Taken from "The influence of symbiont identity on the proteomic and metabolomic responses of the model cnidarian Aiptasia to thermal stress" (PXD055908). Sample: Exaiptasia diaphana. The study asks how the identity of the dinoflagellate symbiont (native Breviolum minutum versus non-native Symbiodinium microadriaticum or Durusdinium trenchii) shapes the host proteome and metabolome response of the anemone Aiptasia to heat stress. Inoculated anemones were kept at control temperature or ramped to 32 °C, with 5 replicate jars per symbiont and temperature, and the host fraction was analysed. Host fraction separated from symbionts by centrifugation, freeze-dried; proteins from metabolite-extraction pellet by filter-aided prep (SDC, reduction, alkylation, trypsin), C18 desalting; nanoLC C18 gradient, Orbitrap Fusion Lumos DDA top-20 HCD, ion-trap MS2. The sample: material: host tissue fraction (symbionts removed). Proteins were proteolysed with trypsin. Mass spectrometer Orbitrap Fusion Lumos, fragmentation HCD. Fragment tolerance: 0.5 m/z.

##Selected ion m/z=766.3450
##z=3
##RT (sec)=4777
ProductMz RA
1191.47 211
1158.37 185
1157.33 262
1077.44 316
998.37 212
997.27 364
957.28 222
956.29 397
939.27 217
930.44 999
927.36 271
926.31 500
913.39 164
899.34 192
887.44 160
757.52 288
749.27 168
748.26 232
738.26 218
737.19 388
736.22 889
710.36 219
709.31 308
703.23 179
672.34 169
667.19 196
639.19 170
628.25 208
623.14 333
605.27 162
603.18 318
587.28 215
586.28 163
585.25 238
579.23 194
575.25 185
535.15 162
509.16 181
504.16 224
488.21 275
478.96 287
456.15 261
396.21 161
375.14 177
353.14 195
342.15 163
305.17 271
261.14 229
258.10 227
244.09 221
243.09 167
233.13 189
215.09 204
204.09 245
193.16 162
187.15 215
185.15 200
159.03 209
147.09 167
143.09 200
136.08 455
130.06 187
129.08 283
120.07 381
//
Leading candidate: [+57.0215]-C[+57.0215]YQNLYGIAC[+57.0215]AGC[+57.0215]GSFITGK
Confidence: low
Neutral mass: 2296.013 Da
Assignments:
120.07: immonium F
136.08: immonium Y
147.09: y1
204.09: y2
305.17: y3
353.14: a2
509.16: b3
579.23: y11++
623.14: b4
709.31: y7
736.22: b5
737.19: b5 13C
899.34: b6
926.31: y9
927.36: y9 13C
939.27: b7-NH3
956.29: b7
957.28: b7 13C
997.27: y10 or b17++
1157.33: y11
1158.37: y11 13C